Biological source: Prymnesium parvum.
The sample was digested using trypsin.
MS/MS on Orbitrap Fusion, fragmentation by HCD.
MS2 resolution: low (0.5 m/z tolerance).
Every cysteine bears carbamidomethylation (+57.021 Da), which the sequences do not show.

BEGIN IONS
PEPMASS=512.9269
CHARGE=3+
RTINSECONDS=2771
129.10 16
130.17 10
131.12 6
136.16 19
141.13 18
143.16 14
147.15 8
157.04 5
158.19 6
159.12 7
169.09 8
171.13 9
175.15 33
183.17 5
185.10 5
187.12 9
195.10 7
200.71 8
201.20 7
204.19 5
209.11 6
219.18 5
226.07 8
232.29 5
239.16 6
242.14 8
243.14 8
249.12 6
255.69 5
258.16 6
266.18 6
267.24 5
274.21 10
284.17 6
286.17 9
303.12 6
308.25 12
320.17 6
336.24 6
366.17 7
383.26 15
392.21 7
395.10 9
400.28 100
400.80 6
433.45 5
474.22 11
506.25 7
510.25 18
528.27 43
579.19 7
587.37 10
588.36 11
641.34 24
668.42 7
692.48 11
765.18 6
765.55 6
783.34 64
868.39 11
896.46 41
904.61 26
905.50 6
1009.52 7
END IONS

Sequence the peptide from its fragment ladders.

For the precursor at m/z 512.9269 in charge state 3+, the neutral mass is 1535.759 Da.

y series, read from the C-terminus, beginning at water plus a proton (19.018):
y1 175.15: +156.13 = R
y2 303.12: +127.97 = K/Q
y3 400.28: +97.16 = P
y4 528.27: +127.99 = K/Q
y5 641.34: +113.07 = L/I
What remains between the final y ion and the whole peptide (MH+)? 895.43 = a stretch of undetermined residues

b ions read from the N-terminal end; the starting point is a proton (1.007):
b2 171.13: +170.12 = a mass that would fit A + V, or G + L/I
b3 308.25: +137.12 = H
b4 395.10: +86.85 = S
b5 510.25: +115.15 = D
b7 668.42: +158.17 = a mass that would fit A + S, or G + T
b8 783.34: +114.92 = D
b9 896.46: +113.12 = L/I
b10 1009.52: +113.06 = L/I

These singly charged ions give only part of the sequence: [170.12 Da]HSD[158.17 Da]DLL(K/Q)P(K/Q)R. L = Leu or Ile.

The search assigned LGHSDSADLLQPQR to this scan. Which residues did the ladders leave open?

170.12: LG, 170.106 by calculation
158.17: SA, 158.069 by calculation
Its calculated mass is 1535.769 Da, and the precursor gives 1535.759.

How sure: 0.99
Fragment matches: 143.16 [a2+]; 158.19 [y1-NH3+]; 171.13 [b2+]; 175.15 [y1+]; 200.71 [y3++]; 286.17 [y2-NH3+]; 303.12 [y2+]; 308.25 [b3+]; 383.26 [y3-NH3+ or b8-H2O++]; 392.21 [b8++]; 395.10 [b4+]; 400.28 [y3+]; 510.25 [b5+]; 528.27 [y4+]; 579.19 [b6-H2O+]; 641.34 [y5+]; 668.42 [b7+]; 783.34 [b8+]; 896.46 [b9+]; 1009.52 [b10+]